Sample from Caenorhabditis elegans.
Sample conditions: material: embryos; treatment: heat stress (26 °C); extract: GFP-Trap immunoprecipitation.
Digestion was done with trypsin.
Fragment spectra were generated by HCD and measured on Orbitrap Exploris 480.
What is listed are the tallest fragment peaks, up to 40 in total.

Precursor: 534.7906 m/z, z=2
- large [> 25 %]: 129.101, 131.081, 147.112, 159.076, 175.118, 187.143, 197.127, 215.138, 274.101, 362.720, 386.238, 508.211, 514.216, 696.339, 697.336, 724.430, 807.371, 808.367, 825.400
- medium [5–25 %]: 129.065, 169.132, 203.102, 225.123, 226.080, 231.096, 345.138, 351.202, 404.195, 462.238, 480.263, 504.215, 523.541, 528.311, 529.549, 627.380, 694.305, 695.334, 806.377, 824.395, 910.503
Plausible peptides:
#1 SADAPVAAPAAK, probability 90%
Calculated mass: 1067.5611 Da
Explained intensity: 35%
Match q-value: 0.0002
Source protein: Protein arginine N-methyltransferase 1 (prmt-1, Q9U2X0)
Observed mass: 1067.567 Da
Order taken from the database: S1-A2, P9-A11
Peak annotations:
y1-H2O: 129.101
a2: 131.081
y1: 147.112
b2: 159.076
b3: 274.101
b4: 345.138
y8(2+): 362.720
y4: 386.238
y6: 528.311
y7: 627.380
y8: 724.430
y10: 910.503